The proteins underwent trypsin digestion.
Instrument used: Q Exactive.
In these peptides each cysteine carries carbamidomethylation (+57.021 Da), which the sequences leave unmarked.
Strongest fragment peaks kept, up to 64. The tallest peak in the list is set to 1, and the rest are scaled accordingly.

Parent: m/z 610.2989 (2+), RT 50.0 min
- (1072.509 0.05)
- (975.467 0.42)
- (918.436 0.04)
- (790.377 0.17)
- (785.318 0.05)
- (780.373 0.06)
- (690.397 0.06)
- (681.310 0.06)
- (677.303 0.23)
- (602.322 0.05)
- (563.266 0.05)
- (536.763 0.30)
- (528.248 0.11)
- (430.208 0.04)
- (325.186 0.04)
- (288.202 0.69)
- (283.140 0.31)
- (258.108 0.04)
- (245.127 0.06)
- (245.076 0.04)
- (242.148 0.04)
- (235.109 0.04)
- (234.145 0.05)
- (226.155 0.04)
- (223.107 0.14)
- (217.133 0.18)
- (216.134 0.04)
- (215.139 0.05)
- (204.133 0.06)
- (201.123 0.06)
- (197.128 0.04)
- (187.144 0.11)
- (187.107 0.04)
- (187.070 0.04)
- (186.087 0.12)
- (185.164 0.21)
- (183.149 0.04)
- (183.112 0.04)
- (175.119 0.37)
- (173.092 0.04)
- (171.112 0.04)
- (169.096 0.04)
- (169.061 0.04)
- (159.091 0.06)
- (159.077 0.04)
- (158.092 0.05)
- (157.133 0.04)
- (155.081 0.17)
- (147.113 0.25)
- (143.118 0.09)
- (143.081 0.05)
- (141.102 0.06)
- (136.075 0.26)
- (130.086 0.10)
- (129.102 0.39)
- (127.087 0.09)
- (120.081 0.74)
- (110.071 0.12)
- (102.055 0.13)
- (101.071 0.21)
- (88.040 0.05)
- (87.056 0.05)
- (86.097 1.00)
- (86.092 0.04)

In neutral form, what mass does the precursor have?
By the relation M = (m/z − 1.00728) × 2, M is 1218.583 Da.

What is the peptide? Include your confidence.
FPGQLNCDLR
Certainty: 99%

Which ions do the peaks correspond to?
86.097 [imm L/I], 120.081 [imm F], 288.202 [y2], 975.467 [y8], 175.119 [y1], 283.140 [int. PGQ], 536.763 [y9^2], 677.303 [y5], 101.071 [imm Q], 217.133 [a2], 155.081 [int. PG], 790.377 [y6], 186.087 [int. GQ], 528.248 [y9-NH3^2], 127.087 [int. PG-CO], 245.127 [b2], 158.092 [y1-NH3], 88.040 [imm D], 87.056 [imm N], 563.266 [y4], 1072.509 [y9], 918.436 [y7], 242.148 [int. QL], 430.208 [b4]

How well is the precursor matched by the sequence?
Using the theoretical m/z of 610.2980, one obtains an error of +1.4 ppm.

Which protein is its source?
Tubulin beta chain (PANT1444_LOCUS3371, A0A7S0E3J5), residues 242 to 251.